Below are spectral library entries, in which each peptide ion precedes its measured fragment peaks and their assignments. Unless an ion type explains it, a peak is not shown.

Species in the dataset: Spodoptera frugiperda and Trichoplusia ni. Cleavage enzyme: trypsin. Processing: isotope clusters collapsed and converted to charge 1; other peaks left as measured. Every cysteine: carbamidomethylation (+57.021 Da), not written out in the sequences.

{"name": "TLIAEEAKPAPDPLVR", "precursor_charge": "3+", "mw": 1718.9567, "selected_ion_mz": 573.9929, "MZ": [187.144, 484.325, 864.494, 215.139, 201.087, 175.119, 330.129, 200.139, 696.403, 185.129, 401.167, 992.591, 328.223, 157.134, 173.092, 314.172, 259.092, 185.165, 213.087, 169.097, 199.181, 1063.625, 227.175, 312.122, 141.102, 211.144, 467.298, 767.444, 197.129, 443.213, 296.161, 213.160, 381.178], "h": [100, 87, 77, 45, 21, 19, 17, 14, 12, 10, 9, 8, 8, 7, 7, 6, 6, 5, 5, 5, 5, 4, 4, 4, 4, 4, 4, 3, 3, 3, 3, 3, 3], "ion": ["a2", "y4", "y8", "b2", "internal AE", "y1", "internal AEE", "internal AK", "y6", "internal IA", "internal AEEA", "y9", "b3", "internal IA-CO", "internal AE-CO", "internal IAE", "internal EE", "internal LV-CO", "internal PD", "internal PA", "internal LI-CO", "y10", "internal LI", "internal AEE-H2O", "internal PA-CO", "internal PL", "y4-NH3", "y7", "b2-H2O", "internal IAEE", "internal IAE-H2O", "internal LV", "internal PAPD"]}
Confidence: 99%

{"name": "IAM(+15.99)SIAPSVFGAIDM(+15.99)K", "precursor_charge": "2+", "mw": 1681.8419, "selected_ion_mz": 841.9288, "MZ": [1016.544, 401.185, 1087.577, 1080.542, 419.196, 147.113, 120.081, 332.163, 129.103, 1151.581, 294.149, 185.129, 650.316, 348.159, 586.320, 409.174, 288.102, 797.384, 733.388, 787.394, 559.290, 522.259, 242.150, 306.112, 514.270], "h": [100, 94, 84, 71, 56, 54, 49, 48, 47, 46, 46, 45, 40, 36, 34, 34, 34, 32, 30, 28, 25, 23, 23, 22, 22], "ion": ["y10-CH4SO", "b4-H2O", "y11-CH4SO", "y10", "b4", "y1", "immonium F", "b3", "y1-H2O", "y11", "y2", "b2", "y6", "internal M(+15.99)SI", "y6-CH4SO", "y3", "internal AM(+15.99)S-H2O", "y7", "y7-CH4SO", "b8", "internal PSVFGA", "y4", "internal GAI", "internal AM(+15.99)S", "b5-H2O"]}
Confidence: 99%

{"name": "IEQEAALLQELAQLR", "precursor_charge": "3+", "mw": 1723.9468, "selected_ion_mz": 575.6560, "MZ": [729.425, 487.298, 175.119, 600.383, 857.481, 642.309, 840.462, 258.108, 215.139, 839.472, 243.135, 755.394, 416.262, 240.098, 288.202, 242.150, 354.164, 158.092, 329.146, 371.190, 185.128, 385.207, 157.133, 711.412, 271.176, 272.124, 200.103, 624.299], "h": [100, 91, 75, 75, 68, 49, 37, 36, 31, 30, 23, 23, 22, 21, 21, 21, 16, 15, 13, 13, 12, 12, 11, 11, 10, 9, 8, 7], "ion": ["y6", "y4", "y1", "y5", "y7", "b6", "y7-NH3", "internal EQ", "a2", "y7-H2O", "b2", "b7", "y3", "internal EQ-H2O", "y2", "internal LQ", "b3-NH3", "y1-NH3", "internal QEA", "b3", "internal AL", "internal EAAL", "internal AL-CO", "y6-H2O", "y2-NH3", "internal EAA", "internal AQ", "b6-H2O"]}
Confidence: 99%

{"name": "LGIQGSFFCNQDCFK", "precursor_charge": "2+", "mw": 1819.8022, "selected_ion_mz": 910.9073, "MZ": [120.081, 1409.560, 971.368, 454.213, 1118.437, 811.338, 569.238, 171.113, 1265.506, 147.113, 143.118, 242.150, 129.102, 294.181, 284.197, 680.268, 299.172, 1352.538, 1519.598, 697.294, 244.093, 186.087, 954.339, 130.086, 1391.544, 518.164, 308.106, 280.112, 794.307, 133.043, 412.256, 356.192, 243.109], "h": [100, 69, 62, 59, 57, 50, 46, 42, 37, 35, 34, 30, 28, 26, 26, 25, 25, 24, 23, 23, 22, 21, 20, 20, 15, 15, 14, 13, 12, 10, 8, 8, 7], "ion": ["immonium F", "y11", "y7", "y3", "y8", "y6", "y4", "b2", "y9", "y1", "a2", "internal IQ", "y1-H2O", "y2", "b3", "y5-NH3", "internal GIQ", "y10", "y12-H2O", "y5", "internal QD", "internal QG", "y7-NH3", "y1-NH3", "y11-H2O", "internal CNQD", "internal FC", "internal FC-CO", "y6-NH3", "immonium C(cam)", "b4", "internal GIQG", "internal NQ"]}
Confidence: 99%

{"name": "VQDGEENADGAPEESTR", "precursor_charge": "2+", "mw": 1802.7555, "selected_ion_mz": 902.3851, "MZ": [718.335, 846.393, 228.134, 961.420, 363.198, 1146.499, 1032.457, 211.107, 244.092, 1576.632, 492.241, 1275.543, 175.119, 302.097, 187.071, 343.161, 1461.604, 789.373, 701.311, 276.166, 430.156, 1257.525, 431.140, 356.144, 284.087, 259.092, 383.153, 298.104, 301.114, 1558.613, 200.139, 1129.475, 1686.678, 316.113, 173.055, 326.133, 241.082, 529.223, 621.282, 227.102, 1404.582, 443.176, 755.282], "h": [100, 81, 39, 38, 26, 26, 25, 25, 22, 21, 19, 18, 16, 16, 15, 13, 13, 11, 8, 8, 7, 7, 7, 6, 6, 6, 5, 5, 5, 5, 5, 5, 5, 5, 5, 5, 4, 4, 4, 3, 3, 3, 3], "ion": ["y6", "y8", "b2", "y9", "y3", "y11", "y10", "b2-NH3", "internal QD", "y15", "y4", "y12", "y1", "internal DGE", "internal GE", "b3", "y14", "y7", "y6-NH3", "y2", "internal QDGE", "y12-H2O", "internal DGEE", "internal PEE", "internal DGE-H2O", "internal EE", "b4-NH3", "internal GEE-H2O", "internal QDG", "y15-H2O", "a2", "y11-NH3", "y16-H2O", "internal GEE", "internal DG", "b3-NH3", "internal EE-H2O", "b5", "y5", "internal PE", "y13", "internal PEES", "b7-NH3"]}
Confidence: 99%